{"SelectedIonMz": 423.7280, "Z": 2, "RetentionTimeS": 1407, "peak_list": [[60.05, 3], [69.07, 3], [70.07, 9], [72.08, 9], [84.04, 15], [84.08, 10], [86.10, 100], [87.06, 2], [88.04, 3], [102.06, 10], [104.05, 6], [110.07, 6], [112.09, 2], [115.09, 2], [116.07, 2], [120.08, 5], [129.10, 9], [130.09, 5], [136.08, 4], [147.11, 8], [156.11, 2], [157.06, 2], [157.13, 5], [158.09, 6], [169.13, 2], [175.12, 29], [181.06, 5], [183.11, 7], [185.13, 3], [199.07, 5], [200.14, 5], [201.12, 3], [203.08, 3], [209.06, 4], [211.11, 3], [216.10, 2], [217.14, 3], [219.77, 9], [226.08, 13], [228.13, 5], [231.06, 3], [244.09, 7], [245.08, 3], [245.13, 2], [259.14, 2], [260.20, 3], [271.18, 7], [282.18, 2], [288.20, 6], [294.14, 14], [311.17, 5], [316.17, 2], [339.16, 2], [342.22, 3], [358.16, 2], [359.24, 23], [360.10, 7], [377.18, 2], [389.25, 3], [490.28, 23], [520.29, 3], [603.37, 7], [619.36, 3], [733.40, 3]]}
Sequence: ENIMALR
Probability: 98%
Modifications: none
Calculated monoisotopic mass: 845.4429 Da
Precursor mass error: -1.7 ppm
Share of listed intensity explained: 63%
Taxon: Plasmodium falciparum
Observed mass: 845.441 Da
Fragment matches:
84.04  immonium E-H2O
86.10  immonium L/I
87.06  immonium N
102.06  a1
104.05  immonium M
112.09  immonium R-NH3
157.13  AL-CO internal
158.09  y1-NH3
175.12  y1
185.13  AL internal
200.14  NI-CO internal
203.08  MA internal
216.10  a2
217.14  IM-CO internal
226.08  b2-H2O
228.13  NI internal
244.09  b2
245.13  IM internal
271.18  y2-NH3
288.20  y2
316.17  IMA internal
339.16  b3-H2O
342.22  y3-NH3
359.24  y3
490.28  y4
603.37  y5

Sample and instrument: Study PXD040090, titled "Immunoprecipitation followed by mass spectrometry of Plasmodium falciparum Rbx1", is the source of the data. The sample under study is from Plasmodium falciparum 3D7. Recorded for this sample: genotype: episomal PfRbx1-myc expression; treatment: Myc-Trap immunoprecipitation; extract: anti-Myc immunoprecipitate eluate. Digest: trypsin. The instrument was Q Exactive HF, and the fragmentation method was HCD.